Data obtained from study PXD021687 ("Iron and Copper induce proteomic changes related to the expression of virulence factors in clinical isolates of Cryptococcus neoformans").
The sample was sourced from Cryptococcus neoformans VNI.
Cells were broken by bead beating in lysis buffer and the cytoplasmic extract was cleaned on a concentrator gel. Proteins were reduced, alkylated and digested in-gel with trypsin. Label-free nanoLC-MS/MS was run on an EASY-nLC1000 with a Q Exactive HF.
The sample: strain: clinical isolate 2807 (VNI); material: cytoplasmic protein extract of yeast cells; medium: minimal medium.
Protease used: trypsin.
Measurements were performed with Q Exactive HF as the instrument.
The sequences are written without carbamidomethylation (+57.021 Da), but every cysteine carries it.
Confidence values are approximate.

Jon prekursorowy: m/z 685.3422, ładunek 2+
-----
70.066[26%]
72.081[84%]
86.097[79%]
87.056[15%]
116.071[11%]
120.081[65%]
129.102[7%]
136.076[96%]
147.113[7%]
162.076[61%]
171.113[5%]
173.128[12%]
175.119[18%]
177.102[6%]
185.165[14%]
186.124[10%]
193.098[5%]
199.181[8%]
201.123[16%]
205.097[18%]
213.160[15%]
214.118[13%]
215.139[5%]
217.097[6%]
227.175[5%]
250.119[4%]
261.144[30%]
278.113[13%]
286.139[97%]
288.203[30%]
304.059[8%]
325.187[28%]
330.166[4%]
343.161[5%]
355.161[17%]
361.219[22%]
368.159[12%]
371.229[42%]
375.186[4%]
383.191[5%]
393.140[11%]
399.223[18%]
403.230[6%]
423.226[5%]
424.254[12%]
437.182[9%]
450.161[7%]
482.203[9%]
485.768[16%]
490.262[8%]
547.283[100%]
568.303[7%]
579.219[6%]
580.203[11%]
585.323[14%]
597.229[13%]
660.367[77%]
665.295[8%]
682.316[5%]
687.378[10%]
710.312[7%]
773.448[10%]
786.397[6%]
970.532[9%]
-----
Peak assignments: y1 at 175.119, y3 at 361.219, y4 at 490.262, y5 at 547.283, y6 at 660.367, y7 at 773.448, b2 at 205.097, b3 at 368.159, b4 at 482.203, b5 at 597.229, b6 at 710.312, b5-H2O at 579.219, b5-NH3 at 580.203, a2 at 177.102, a6 at 682.316, II-CO internal at 199.181, II internal at 227.175, YN-CO internal at 250.119, YN internal at 278.113, NDI internal at 343.161, YND internal at 393.140, GYND internal at 450.161, imm V at 72.081, imm L/I at 86.097, imm N at 87.056, imm F at 120.081, imm Y at 136.076
Ranked matches:
#1 FGYNDIIGESVR | very strong
Error: +1.8 ppm
Matched intensity: 54%
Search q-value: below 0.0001
Taxon: Cryptococcus neoformans
Observed mass: 1368.670 Da
Further peaks fit a co-eluting peptide: LGDLPSVANVDIR/2 at m/z 684.88, with b2 at 171.113, b3 at 286.139, y2 at 288.203, b4 at 399.223, y3 at 403.230, y6 at 687.378, y9 at 970.532